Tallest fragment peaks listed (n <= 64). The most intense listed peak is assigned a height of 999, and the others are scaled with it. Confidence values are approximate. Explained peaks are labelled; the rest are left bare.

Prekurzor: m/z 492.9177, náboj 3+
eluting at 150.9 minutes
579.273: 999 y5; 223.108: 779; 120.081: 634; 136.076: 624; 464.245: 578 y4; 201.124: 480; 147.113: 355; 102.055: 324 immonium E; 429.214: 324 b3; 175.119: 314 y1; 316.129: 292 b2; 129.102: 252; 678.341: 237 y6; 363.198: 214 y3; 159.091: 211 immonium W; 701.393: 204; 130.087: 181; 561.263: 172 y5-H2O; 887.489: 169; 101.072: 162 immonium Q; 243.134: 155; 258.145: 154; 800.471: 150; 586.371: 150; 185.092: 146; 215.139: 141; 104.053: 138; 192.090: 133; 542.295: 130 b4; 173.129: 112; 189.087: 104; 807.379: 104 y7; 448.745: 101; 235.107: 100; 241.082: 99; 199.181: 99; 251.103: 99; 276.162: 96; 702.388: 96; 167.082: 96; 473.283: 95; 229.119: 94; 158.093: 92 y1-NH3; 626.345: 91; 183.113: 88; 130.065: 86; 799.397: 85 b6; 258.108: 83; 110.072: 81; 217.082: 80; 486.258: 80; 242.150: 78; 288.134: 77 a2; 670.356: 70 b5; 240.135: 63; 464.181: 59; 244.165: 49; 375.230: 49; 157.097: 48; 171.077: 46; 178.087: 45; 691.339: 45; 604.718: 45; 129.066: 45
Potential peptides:
1. WELLQQ[+0.9840]VDTSTR	good, 95%
Error: +3.8 ppm
Share of listed intensity explained: 38%
Bond coverage: 9 of 11
Taxon: Homo sapiens
Neutral mass: 1475.731 Da
Order not fixed by the main ion series: W1-E2, S10-T11

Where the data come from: The material is from Homo sapiens. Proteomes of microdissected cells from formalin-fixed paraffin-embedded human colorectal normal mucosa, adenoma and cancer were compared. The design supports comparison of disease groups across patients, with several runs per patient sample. Experimental condition: material: colorectal tissue, microdissected cells (FFPE); clinical group: cancer. The peptides come from proteins digested with trypsin. Fragmentation was carried out by HCD.